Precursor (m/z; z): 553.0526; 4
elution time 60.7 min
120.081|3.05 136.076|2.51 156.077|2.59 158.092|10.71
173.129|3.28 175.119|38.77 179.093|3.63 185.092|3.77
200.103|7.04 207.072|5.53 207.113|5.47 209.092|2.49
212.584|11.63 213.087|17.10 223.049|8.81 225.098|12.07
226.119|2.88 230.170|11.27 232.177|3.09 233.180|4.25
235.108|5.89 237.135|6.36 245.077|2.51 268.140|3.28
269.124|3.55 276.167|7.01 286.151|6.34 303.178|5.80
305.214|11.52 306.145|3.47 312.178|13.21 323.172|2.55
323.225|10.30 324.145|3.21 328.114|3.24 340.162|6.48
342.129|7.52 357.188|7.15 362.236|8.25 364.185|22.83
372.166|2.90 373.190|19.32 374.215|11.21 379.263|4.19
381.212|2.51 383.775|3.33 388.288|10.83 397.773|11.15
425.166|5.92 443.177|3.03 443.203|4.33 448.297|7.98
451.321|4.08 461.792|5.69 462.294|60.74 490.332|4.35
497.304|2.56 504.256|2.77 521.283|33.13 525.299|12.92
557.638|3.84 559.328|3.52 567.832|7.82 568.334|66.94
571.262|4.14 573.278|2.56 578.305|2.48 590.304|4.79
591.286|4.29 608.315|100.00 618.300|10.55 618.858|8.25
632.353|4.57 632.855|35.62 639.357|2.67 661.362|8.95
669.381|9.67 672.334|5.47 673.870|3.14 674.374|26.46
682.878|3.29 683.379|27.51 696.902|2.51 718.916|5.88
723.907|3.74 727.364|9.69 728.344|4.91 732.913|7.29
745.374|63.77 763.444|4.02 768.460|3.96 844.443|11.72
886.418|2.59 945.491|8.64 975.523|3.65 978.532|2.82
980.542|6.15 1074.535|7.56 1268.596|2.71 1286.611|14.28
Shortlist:
1. [TMTpro]-GK[TMTpro]EPDETVHSFAQR, probability 0.99
Modifications: a TMTpro tag on the N-terminus and a TMTpro tag on K2
Formula: C84[13C]14H155N23[15N]4O30
Calculated mass: 2208.1784 Da
Matched intensity: 72%
Cleavages seen: 12 of 13
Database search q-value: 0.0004
Species: Mus musculus
Stretches of unproven order: P4-D5
Fragment ions: imm F at 120.081, y1-NH3 at 158.092, y1 at 175.119, internal PD-CO at 185.092, internal AQ at 200.103, internal SF-CO at 207.113, internal PD at 213.087, internal HS at 225.098, internal SF at 235.108, internal VH at 237.135, internal DE at 245.077, y2-NH3 at 286.151, y2 at 303.178, tag ion at 305.214, internal SFA at 306.145, internal EPD at 342.129, y3-NH3 at 357.188, b1 at 362.236, y6-H2O(2+) at 364.185, internal HSF at 372.166, y6(2+) at 373.190, y3 at 374.215, b2(2+) at 397.773, internal PDET at 443.177, internal HSFA at 443.203, b3(2+) at 462.294, y4-NH3 at 504.256, y4 at 521.283, b5-H2O(2+) at 559.328, b5(2+) at 568.334, y5-H2O at 590.304, y5-NH3 at 591.286, y5 at 608.315, b6(2+) at 632.855, b7-H2O(2+) at 674.374, b7(2+) at 683.379, b8-H2O(2+) at 723.907, y6-H2O at 727.364, y6-NH3 at 728.344, b8(2+) at 732.913, y6 at 745.374, y7 at 844.443, y8 at 945.491, y9 at 1074.535, y11-H2O at 1268.596, y11 at 1286.611

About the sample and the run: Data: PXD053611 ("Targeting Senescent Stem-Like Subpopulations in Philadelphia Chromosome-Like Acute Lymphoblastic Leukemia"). Organism(s): Mus musculus. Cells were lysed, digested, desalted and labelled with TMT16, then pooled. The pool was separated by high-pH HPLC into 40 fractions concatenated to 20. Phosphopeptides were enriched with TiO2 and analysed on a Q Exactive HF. Sample conditions: run type: fraction series; material: leukemia cells from xenograft; health: CRLF2-rearranged Ph-like B-cell acute lymphoblastic leukemia; treatment: ruxolitinib in vivo; extract: TiO2 phosphopeptide enrichment; mixed channels: ruxolitinib 0, 3, 7, 28, 56 days in two xenograft models; fraction: 19. Enzyme: trypsin. MS instrument: Q Exactive HF | fragmentation: HCD.